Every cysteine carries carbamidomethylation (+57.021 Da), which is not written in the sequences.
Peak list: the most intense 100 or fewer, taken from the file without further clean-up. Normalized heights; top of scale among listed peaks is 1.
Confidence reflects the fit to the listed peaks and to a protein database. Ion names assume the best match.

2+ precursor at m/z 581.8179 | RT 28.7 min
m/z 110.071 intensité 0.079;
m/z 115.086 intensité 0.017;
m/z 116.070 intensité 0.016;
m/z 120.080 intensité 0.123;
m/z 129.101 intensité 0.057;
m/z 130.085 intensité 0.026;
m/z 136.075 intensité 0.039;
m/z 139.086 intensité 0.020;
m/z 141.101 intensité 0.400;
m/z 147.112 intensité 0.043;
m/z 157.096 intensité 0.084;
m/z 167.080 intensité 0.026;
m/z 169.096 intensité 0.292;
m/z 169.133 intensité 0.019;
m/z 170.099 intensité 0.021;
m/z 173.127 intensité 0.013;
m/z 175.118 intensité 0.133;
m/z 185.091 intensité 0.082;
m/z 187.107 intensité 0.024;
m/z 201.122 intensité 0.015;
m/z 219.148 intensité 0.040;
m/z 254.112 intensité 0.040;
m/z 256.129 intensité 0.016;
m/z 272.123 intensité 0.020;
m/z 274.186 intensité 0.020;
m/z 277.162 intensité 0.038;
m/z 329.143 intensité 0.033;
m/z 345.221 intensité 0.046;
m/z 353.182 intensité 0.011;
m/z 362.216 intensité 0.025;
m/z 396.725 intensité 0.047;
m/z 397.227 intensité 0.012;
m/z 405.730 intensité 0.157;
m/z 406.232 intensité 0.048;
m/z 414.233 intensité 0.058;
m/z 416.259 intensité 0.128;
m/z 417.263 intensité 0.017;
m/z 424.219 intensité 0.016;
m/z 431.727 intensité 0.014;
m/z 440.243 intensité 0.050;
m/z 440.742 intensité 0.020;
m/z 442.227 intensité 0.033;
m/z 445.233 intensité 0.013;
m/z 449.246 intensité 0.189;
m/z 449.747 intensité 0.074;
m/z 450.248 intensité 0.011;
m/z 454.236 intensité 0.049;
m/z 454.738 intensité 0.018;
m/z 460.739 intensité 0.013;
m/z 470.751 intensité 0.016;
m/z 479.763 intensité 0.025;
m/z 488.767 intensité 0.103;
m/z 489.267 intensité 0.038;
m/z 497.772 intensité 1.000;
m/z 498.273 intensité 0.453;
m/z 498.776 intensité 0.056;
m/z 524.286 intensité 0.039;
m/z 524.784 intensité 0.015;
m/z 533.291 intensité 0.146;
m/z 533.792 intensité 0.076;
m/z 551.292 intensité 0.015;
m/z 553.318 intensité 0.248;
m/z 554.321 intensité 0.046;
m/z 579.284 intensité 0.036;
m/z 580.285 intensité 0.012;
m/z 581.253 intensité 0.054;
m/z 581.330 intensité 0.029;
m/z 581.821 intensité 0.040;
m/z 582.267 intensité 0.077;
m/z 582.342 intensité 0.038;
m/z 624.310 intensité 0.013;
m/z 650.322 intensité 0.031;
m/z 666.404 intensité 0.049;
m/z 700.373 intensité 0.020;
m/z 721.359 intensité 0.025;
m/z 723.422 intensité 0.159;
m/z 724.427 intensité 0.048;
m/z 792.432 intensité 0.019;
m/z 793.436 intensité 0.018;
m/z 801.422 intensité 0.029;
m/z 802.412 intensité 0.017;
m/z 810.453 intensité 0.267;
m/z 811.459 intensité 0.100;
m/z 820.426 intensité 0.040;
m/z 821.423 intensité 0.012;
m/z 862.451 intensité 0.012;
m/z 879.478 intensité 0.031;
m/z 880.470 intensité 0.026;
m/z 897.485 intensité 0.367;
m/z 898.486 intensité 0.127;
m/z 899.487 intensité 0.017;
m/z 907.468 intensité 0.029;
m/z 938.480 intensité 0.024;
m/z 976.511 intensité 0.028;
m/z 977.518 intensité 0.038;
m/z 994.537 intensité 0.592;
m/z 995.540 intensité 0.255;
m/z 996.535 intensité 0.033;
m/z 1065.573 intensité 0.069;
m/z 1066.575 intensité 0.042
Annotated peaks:
* 497.772 = y(10)++
* 994.537 = y(10)
* 498.273 = y(10)++ 13C
* 141.101 = a(2)
* 897.485 = y(9)
* 169.096 = b(2)
* 810.453 = y(8)
* 995.540 = y(10) 13C
* 553.318 = y(5)
* 449.246 = y(9)++
* 723.422 = y(7)
* 405.730 = y(8)++
* 533.291 = y(11)++
* 175.118 = y(1)
* 416.259 = y(4)
* 898.486 = y(9) 13C
* 488.767 = y(10)-H2O++
* 811.459 = y(8) 13C
* 157.096 = internal-PS-CO
* 185.091 = internal-PS
* 110.071 = Imm-H
* 533.792 = y(11)++ 13C
* 449.747 = y(9)++ 13C
* 1065.573 = y(11)
* 498.776 = y(10)++ 13C2
* 440.243 = y(9)-H2O++
* 666.404 = y(6)
* 406.232 = y(8)++ 13C
* 724.427 = y(7) 13C
* 396.725 = y(8)-H2O++
* 345.221 = y(3)
* 554.321 = y(5) 13C
* 1066.575 = y(11) 13C
* 254.112 = internal-PSS-H2O
* 524.286 = y(11)-H2O++
* 977.518 = y(10)-NH3
* 489.267 = y(10)-H2O++ 13C
* 579.284 = internal-PSSGLH
* 996.535 = y(10) 13C2
* 442.227 = internal-PSSGL
* 329.143 = internal-PSSG
* 879.478 = y(9)-H2O
* 167.080 = internal-PS-H2O
* 362.216 = y(7)++
* 170.099 = b(2) 13C
* 274.186 = y(2)
* 440.742 = y(9)-H2O++ 13C
* 272.123 = internal-PSS
* 899.487 = y(9) 13C2
* 417.263 = y(4) 13C
* 256.129 = internal-APS
* 524.784 = y(11)-H2O++ 13C
* 397.227 = y(8)-H2O++ 13C
* 580.285 = internal-PSSGLH 13C
* 353.182 = b(4)
* 450.248 = y(9)++ 13C2
First choice: PAPSSGLHAAVR
Chance of being right: 0.99
Modifications: none; Formula: C50H83N17O15; Calculated monoisotopic mass: 1161.6255 Da; Precursor mass error: -3.6 ppm; Cleavages seen: 11 of 11; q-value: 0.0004; Precursor neutral mass: 1161.621 Da; Specificity: one end was not made by the enzyme; Order taken from the database: none

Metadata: This one is from Homo sapiens. The peptides come from proteins digested with trypsin. Peptides were fragmented with HCD and the spectra were recorded on Orbitrap Exploris 480.